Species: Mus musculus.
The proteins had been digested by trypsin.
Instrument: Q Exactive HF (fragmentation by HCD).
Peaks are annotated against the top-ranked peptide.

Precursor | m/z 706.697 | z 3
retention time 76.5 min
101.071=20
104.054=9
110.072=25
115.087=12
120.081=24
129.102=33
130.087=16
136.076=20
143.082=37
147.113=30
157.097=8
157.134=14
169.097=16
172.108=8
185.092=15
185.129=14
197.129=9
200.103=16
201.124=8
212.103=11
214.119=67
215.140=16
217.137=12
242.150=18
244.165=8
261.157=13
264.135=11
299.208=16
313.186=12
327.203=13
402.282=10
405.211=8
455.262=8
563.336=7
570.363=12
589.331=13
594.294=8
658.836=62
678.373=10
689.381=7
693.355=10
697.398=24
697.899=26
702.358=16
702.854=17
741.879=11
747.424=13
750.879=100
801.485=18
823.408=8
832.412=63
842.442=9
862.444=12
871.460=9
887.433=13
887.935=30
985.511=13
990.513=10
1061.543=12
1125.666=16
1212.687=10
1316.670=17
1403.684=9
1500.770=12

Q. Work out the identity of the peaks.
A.
* 147.113 = y1+ +K
* 402.282 = y3+ +RV
* 747.424 = y6+ +MVD
* 862.444 = y7+ +D
* 990.513 = y8+ +Q
* 1061.543 = y9+ +A
* 1316.670 = y12+ +PSA
* 658.836 = y12++
* 1403.684 = y13+ +S
* 702.358 = y13++
* 750.879 = y14++ +P
* 832.412 = y15++ +Y
* 143.082 = b2+ +AA
* 214.119 = b3+ +A
* 327.203 = b4+ +L
* 455.262 = b5+ +Q
* 129.102 = y1-H2O+
* 130.087 = y1-NH3+
* 693.355 = y13-H2O++
* 741.879 = y14-H2O++
* 823.408 = y15-H2O++
* 887.433 = y16-H2O++
* 887.935 = y16-NH3++
* 115.087 = a2+
* 299.208 = a4+
* 157.097 = internal PS-CO
* 157.134 = internal AL-CO
* 172.108 = internal AQ-CO
* 185.092 = internal PS
* 185.129 = internal AL
* 200.103 = internal AQ
* 242.150 = internal LQ
* 313.186 = internal ALQ
* 101.071 = Imm-Q
* 104.054 = Imm-M
* 136.076 = Imm-Y
* 702.854 = y13++ isotope

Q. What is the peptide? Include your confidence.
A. AAALQYPSPSAAQDMVDRVK (high, 99%)

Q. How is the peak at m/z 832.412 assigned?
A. The annotation at m/z 832.412 is y15++, which stands for the last 15 residues (YPSPSAAQDMVDRVK), charge 2+.

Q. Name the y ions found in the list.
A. y1, y3, y6, y7, y8, y9, y12, y13, y14 and y15.

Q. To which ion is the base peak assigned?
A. mz=750.879; ion=y14++; description=the last 14 residues (PSPSAAQDMVDRVK), charge 2+

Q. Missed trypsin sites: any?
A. Missed cleavages: 1; C-terminal to R18.